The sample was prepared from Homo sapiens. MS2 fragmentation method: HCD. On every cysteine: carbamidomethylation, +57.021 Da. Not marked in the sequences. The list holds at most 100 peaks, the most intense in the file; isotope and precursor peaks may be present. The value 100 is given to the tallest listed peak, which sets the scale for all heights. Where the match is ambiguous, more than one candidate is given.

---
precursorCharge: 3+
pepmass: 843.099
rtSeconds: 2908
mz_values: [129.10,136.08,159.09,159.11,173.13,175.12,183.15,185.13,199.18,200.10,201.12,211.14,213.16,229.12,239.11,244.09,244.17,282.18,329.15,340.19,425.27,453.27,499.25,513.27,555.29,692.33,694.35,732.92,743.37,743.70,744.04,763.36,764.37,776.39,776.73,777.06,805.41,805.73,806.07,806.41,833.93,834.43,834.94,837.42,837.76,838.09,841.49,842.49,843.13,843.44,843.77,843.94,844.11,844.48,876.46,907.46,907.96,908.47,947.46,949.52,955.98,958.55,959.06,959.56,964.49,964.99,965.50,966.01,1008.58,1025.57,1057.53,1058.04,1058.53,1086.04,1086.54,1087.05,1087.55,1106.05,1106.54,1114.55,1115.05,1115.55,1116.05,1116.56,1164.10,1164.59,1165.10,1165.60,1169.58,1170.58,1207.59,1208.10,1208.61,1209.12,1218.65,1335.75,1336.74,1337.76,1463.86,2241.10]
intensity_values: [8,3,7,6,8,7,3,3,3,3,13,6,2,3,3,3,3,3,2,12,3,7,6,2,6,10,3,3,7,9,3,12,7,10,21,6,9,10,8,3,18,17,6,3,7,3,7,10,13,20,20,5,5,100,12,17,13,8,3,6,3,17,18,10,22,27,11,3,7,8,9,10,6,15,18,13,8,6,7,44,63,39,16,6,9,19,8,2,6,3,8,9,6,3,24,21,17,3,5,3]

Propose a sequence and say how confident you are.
{"LSVGGWNFGSQRFSKIASNTQSR": "99%"}

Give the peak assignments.
immonium W = 159.09, a2 = 173.13, y1 = 175.12, internal-IA = 185.13, b2 = 201.12, b3-H2O = 282.18, y6 = 692.33, y20+++ = 743.37, y20+++ iso1 = 743.70, y20+++ iso2 = 744.04, y7 = 763.36, y7 iso1 = 764.37, y21+++ = 776.39, y21+++ iso1 = 776.73, y21+++ iso2 = 777.06, y14++ = 805.41, y15++ = 833.93, y15++ iso1 = 834.43, y15++ iso2 = 834.94, precursor-NH3+++ = 837.42, precursor-NH3+++ iso1 = 837.76, precursor-NH3+++ iso2 = 838.09, y8 = 876.46, y16++ = 907.46, y16++ iso1 = 907.96, y16++ iso2 = 908.47, y17-NH3++ = 955.98, y17++ = 964.49, y17++ iso1 = 964.99, y18++ = 1057.53, y18++ iso1 = 1058.04, y18++ iso2 = 1058.53, y19++ = 1086.04, y19++ iso1 = 1086.54, y20-NH3++ = 1106.05, y20++ = 1114.55, y20++ iso1 = 1115.05, y20++ iso2 = 1115.55, y20++ iso3 = 1116.05, y21++ = 1164.10, y21++ iso1 = 1164.59, y21++ iso2 = 1165.10, y21++ iso3 = 1165.60, y22++ = 1207.59, y22++ iso1 = 1208.10, y22++ iso2 = 1208.61